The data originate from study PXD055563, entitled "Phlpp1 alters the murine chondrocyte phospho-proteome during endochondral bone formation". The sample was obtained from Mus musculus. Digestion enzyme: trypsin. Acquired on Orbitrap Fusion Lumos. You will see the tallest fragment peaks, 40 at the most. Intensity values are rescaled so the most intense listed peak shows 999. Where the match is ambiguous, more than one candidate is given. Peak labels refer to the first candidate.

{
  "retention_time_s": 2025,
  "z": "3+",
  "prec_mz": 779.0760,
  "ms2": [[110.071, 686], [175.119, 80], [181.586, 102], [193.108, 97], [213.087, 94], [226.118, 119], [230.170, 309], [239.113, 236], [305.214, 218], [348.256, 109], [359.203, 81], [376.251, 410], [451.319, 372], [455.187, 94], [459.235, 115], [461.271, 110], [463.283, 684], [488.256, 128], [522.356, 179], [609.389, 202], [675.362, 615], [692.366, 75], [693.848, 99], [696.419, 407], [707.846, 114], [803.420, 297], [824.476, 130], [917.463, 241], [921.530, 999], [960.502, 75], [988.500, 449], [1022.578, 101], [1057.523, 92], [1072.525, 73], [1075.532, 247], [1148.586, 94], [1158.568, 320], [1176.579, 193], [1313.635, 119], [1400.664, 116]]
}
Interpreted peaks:
  451.319 y1 +K(+304.21)
  522.356 y2 +A
  609.389 y3 +S
  696.419 y4 +S
  824.476 y5 +Q
  921.530 y6 +P
  461.271 y6^2
  1022.578 y7 +T
  376.251 b1 +(+304.21)-A
  463.283 b2 +S
  675.362 b4 +PD
  803.420 b5 +Q
  917.463 b6 +N
  988.500 b7 +A
  1075.532 b8 +S
  1176.579 b9 +T
  1313.635 b10 +H
  707.846 b11^2 +T
  1057.523 b8-18
  1158.568 b9-18
  348.256 a1
  960.502 a7
  1148.586 a9
  213.087 int PD
  226.118 int PQ
  239.113 int TH
  455.187 int PDQN
  110.071 immonium H
  305.214 whole tag
Best candidate: (+304.21)-ASPDQNASTHTPQSSAK(+304.21) (99%)
Modified residues: a TMTpro tag on the N-terminus and a TMTpro tag on K17
Chemical formula: C85[13C]14H161N25[15N]4O35
Theoretical neutral mass: 2334.2061 Da
Mass error: +0.0 ppm
Explained intensity: 86%
Protein match: Clathrin interactor 1 (Clint1, Q99KN9)
Protein positions: 306-322
Species: Mus musculus